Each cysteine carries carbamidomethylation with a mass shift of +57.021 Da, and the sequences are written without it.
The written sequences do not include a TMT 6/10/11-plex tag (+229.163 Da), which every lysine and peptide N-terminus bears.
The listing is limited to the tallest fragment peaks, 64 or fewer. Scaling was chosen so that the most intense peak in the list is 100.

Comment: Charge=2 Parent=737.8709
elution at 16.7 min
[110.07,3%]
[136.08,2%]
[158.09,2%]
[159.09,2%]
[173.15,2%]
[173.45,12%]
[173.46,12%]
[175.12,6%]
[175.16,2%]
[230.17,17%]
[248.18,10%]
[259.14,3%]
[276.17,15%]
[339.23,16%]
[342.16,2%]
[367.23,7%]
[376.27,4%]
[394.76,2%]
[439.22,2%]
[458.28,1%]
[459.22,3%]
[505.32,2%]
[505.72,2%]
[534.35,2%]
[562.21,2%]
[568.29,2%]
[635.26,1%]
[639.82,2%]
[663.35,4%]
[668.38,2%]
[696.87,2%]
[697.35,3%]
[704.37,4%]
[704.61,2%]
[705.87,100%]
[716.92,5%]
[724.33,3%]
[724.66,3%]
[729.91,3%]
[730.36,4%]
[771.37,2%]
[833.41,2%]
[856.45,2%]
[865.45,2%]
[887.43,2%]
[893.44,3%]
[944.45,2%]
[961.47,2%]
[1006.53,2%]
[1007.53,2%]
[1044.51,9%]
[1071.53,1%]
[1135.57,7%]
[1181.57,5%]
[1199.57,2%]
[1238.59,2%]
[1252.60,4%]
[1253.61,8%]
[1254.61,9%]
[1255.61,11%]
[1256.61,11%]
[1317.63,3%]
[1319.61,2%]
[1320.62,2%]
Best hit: HM[+15.9949]QEWLETR (99%)
Molecular formula: C61[13C]4H100N17[15N]O19S | Monoisotopic mass: 1473.7237 Da | Precursor mass error: +2.4 ppm | Explained intensity: 58% | Backbone bonds with an ion: 6 of 8 | Taxon: Homo sapiens | Neutral mass: 1473.727 Da | Residues the ladder does not order: W5-E7
Peak assignments: imm H (110.07); y1-NH3 (158.09); imm W (159.09); y1 (175.12); whole tag (230.17); y2-NH3 (259.14); y2 (276.17); a1 (339.23); b1 (367.23); y5 (704.37); prec-CH4SO++ (705.87); b4 (771.37); y6 (833.41); b5-CH4SO (893.44); y7-NH3 (944.45); y7 (961.47); b6-CH4SO (1006.53); b6-CH4SO 13C (1007.53); y8-CH4SO (1044.51); b7-CH4SO (1135.57); b7-H2O (1181.57); b7 (1199.57)

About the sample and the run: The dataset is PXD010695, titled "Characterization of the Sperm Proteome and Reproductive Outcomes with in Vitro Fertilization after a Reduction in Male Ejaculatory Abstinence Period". Sample source (organism): Homo sapiens. The sample: material: sperm from semen; clinical group: normal. The digesting enzyme was trypsin. How were the spectra acquired? On Orbitrap Fusion, using HCD.